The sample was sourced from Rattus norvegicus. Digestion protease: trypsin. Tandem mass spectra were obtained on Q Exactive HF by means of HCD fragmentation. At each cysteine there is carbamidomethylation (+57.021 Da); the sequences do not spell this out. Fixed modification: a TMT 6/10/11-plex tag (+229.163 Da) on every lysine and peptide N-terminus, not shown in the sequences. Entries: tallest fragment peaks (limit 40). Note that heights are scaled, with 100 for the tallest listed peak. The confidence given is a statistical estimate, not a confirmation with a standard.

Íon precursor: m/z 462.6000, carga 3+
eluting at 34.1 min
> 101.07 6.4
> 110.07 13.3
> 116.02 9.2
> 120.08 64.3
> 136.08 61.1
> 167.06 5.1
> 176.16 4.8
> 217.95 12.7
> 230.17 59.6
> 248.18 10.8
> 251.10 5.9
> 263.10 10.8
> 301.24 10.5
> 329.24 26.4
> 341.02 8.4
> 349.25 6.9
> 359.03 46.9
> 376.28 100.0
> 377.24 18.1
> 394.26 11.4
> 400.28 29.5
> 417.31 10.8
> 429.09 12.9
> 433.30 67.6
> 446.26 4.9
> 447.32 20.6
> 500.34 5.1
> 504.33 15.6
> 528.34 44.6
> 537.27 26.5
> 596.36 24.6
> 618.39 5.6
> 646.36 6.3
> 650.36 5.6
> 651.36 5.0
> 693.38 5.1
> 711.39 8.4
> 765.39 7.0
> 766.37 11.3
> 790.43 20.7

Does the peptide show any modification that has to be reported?
No, none.

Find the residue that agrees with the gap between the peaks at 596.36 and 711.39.
Here the gap is 115.03, a match for aspartate (D) with its residue mass of 115.03.

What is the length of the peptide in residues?
A total of 8 residues.

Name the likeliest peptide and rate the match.
VAQFDYGK
Match confidence: 99%

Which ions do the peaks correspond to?
101.07,Q immonium
120.08,F immonium
136.08,Y immonium
230.17,tag ion
263.10,FD internal
301.24,a1
329.24,b1
376.28,y1
400.28,b2
433.30,y2
500.34,a3
528.34,b3
596.36,y3
693.38,y4-H2O
711.39,y4
790.43,b5

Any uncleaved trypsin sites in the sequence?
Missed sites: 0.